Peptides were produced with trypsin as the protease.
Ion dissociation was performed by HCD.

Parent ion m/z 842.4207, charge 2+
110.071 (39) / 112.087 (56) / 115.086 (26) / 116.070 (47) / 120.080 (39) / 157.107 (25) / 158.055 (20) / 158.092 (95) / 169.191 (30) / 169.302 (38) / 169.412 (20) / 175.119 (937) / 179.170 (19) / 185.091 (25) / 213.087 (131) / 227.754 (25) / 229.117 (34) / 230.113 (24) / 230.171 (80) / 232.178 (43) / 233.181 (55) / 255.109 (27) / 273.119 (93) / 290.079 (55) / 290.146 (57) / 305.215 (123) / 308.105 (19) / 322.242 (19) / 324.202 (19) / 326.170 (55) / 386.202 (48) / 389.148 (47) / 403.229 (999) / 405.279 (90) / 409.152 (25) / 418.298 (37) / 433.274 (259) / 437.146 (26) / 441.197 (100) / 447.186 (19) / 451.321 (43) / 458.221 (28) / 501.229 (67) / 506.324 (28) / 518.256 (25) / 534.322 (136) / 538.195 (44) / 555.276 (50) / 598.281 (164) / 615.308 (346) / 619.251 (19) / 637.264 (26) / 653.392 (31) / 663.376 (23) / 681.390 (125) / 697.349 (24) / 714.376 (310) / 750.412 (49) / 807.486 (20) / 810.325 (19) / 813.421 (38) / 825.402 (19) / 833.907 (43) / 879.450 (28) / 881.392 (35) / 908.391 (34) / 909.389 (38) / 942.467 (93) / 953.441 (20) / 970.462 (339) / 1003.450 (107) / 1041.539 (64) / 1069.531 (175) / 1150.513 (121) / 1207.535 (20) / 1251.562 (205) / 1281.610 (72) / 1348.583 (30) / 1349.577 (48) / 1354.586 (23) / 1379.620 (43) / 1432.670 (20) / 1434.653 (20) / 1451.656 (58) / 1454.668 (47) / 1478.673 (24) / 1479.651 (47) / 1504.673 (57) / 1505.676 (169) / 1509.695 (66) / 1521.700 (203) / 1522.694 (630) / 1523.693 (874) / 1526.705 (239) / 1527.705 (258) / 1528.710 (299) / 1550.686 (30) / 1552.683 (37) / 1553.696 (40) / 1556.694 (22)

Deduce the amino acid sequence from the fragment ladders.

The 2+ precursor ion, m/z 842.4207, has neutral mass 1682.827 Da.

y-ion ladder, read starting at the C-terminus, from H2O plus a proton (19.018):
y1 175.119: +156.101 = R
y2 290.146: +115.027 = D
y3 403.229: +113.083 = L/I
y4 518.256: +115.027 = D
y5 615.308: +97.052 = P
y6 714.376: +99.068 = V
y8 1003.450: +289.074 = tentatively C(+57.02) + E, order unknown
y9 1150.513: +147.063 = F
y10 1251.562: +101.049 = T
MH+ - last y ion: 432.27 = Q with the terminal +304.21

Here is the b series, read from the N-terminus and starting from a proton (1.007):
b1 433.274: +432.267 = Q with the terminal +304.21
b2 534.322: +101.048 = T
b3 681.390: +147.068 = F
b5 970.462: +289.072 = tentatively C(+57.02) + E, order unknown
b6 1069.531: +99.069 = V
b8 1281.610: +212.079 = tentatively D + P, order unknown
Last b -> MH+ - H2O (whole peptide): 384.21 = an unassigned stretch

That gives [TMTpro]-QTF[289.072]VPDLDR; these steps do not settle the rest. Mass does not tell L from I, so L stands for either.

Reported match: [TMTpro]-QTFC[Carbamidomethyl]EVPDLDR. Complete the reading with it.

289.072: C[Carbamidomethyl]E, 289.073 by calculation
Its calculated mass is 1682.826 Da, and the precursor gives 1682.827.

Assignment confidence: almost certain
Peak labels: 112.087 is imm(R-NH3); 120.080 is imm(F); 157.107 is y1-H2O; 158.092 is y1-NH3; 175.119 is y1; 185.091 is internal-PD-CO; 213.087 is internal-PD; 229.117 is internal-EV; 273.119 is y2-NH3; 290.079 is internal-C[Carbamidomethyl]E; 290.146 is y2; 305.215 is tag ion; 308.105 is internal-FC[Carbamidomethyl]; 326.170 is internal-EVP; 386.202 is y3-NH3; 389.148 is internal-C[Carbamidomethyl]EV; 403.229 is y3; 405.279 is a1; 409.152 is internal-TFC[Carbamidomethyl]; 433.274 is b1; 437.146 is internal-FC[Carbamidomethyl]E; 441.197 is internal-EVPD; 501.229 is y4-NH3; 506.324 is a2; 518.256 is y4; 534.322 is b2; 538.195 is internal-TFC[Carbamidomethyl]E; 598.281 is y5-NH3; 615.308 is y5; 653.392 is a3; 663.376 is b3-H2O; 681.390 is b3; 697.349 is y6-NH3; 714.376 is y6; 825.402 is y7-H2O; 833.907 is parent-NH3++; 942.467 is a5; 953.441 is b5-NH3; 970.462 is b5; 1003.450 is y8; 1041.539 is a6; 1069.531 is b6; 1150.513 is y9; 1251.562 is y10; 1281.610 is b8